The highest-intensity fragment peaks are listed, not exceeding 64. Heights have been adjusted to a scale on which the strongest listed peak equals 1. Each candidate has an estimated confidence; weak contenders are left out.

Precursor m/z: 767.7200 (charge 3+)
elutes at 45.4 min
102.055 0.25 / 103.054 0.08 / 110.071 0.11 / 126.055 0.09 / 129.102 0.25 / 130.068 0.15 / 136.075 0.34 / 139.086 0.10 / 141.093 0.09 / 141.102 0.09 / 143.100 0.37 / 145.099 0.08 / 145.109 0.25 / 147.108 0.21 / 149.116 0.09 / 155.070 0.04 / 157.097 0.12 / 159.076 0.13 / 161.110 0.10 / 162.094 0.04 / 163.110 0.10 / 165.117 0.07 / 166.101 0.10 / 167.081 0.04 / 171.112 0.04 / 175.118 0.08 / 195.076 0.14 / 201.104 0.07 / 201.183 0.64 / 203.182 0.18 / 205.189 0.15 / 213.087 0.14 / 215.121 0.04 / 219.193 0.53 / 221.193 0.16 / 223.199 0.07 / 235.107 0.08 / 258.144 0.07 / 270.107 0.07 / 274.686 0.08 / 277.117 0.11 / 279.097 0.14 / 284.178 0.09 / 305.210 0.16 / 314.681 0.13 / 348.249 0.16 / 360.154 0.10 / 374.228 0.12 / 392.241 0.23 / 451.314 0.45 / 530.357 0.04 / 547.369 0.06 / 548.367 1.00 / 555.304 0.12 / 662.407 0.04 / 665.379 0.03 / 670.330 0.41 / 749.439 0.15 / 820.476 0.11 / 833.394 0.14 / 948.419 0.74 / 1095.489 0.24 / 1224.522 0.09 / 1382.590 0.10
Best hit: [+304.2054]-SYDYDFETGVASNPK[+304.2054] (very strong, 99%)
Modified residues: an iTRAQ 8-plex tag on the N-terminus and an iTRAQ 8-plex tag on K15; Molecular formula: C89[13C]14H153N23[15N]2O34; Calculated mass: 2300.1422 Da; Share of listed intensity explained: 44%; Bonds covered: 13 of 14; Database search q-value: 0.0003; Observed mass: 2300.138 Da
Fragment annotation: 548.367 [y2], 948.419 [b5], 451.314 [y1], 670.330 [b3], 136.075 [immonium Y], 102.055 [immonium E], 1095.489 [b6], 392.241 [b1], 305.210 [cleaved tag], 749.439 [y4], 833.394 [b4], 555.304 [b2], 820.476 [y5], 1382.590 [b9], 1224.522 [b7], 274.686 [y2(2+)], 258.144 [internal-TGV], 662.407 [y3], 530.357 [y2-18]

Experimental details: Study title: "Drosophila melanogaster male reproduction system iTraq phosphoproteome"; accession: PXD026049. The sample derives from Drosophila melanogaster. The study asks how Wolbachia (wMel) infection changes the phosphoproteome of the male reproductive system of Drosophila melanogaster, in relation to spermatogenesis. Male reproductive systems from Wolbachia-infected flies and uninfected (Wolbachia-free) flies were compared in three biological replicates each using iTRAQ labelling and phosphopeptide enrichment. Proteins were digested with trypsin. Instrument: Q Exactive HF, HCD.